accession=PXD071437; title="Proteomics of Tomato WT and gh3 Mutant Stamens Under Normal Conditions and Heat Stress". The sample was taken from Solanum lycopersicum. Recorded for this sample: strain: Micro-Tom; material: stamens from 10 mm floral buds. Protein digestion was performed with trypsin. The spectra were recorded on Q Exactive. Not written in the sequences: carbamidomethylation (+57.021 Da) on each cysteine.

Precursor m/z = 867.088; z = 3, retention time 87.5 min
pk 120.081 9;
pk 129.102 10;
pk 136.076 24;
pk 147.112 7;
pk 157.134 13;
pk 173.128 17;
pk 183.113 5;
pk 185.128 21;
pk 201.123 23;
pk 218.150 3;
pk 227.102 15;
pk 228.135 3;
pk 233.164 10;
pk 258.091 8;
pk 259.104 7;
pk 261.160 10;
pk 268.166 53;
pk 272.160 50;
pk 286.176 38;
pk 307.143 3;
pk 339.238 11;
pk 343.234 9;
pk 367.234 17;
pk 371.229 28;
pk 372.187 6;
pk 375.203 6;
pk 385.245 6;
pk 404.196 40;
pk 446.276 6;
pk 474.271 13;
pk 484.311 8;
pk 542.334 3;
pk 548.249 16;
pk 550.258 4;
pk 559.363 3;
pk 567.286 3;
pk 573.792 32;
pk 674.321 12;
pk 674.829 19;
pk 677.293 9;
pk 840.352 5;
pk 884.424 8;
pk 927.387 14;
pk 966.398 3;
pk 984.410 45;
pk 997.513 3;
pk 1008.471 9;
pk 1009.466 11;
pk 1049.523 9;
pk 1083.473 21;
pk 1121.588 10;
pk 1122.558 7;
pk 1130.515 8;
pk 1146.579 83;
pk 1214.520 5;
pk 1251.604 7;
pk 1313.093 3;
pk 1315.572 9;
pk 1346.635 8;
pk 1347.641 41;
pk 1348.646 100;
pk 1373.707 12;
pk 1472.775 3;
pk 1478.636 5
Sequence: SLAVIGPNANLAYTMVGSYEGSPCK
ID confidence: confident
Other candidates: none in contention
Molecular formula: C113H179N29O37S2 | Theoretical neutral mass: 2598.2458 Da | Observed mass: 2598.242 Da | Stretches of unproven order: S1-L2, G6-A12, G21-S22
What each peak is: internal-IGP = 268.166, b3 = 272.160, y9 = 984.410, y3 = 404.196, b4 = 371.229, imm. Y = 136.076, b2 = 201.123, y10 = 1083.473, internal-VIGP = 367.234, a2 = 173.128, y5 = 548.249, y8 = 927.387, y1-H2O = 129.102, a4 = 343.234, y6 = 677.293, y12 = 1315.572, b5 = 484.311, y1 = 147.112, y7 = 840.352, y11 = 1214.520, b2-H2O = 183.113, y13 = 1478.636, y9-H2O = 966.398, y2 = 307.143
Probably mixed in: IFVGGLPPTLTEEGFR, charge 2, m/z 866.97; its peaks: b2 = 261.160, b5 = 474.271, y9 = 1049.523, y10 = 1146.579, y13 = 1373.707, y14 = 1472.775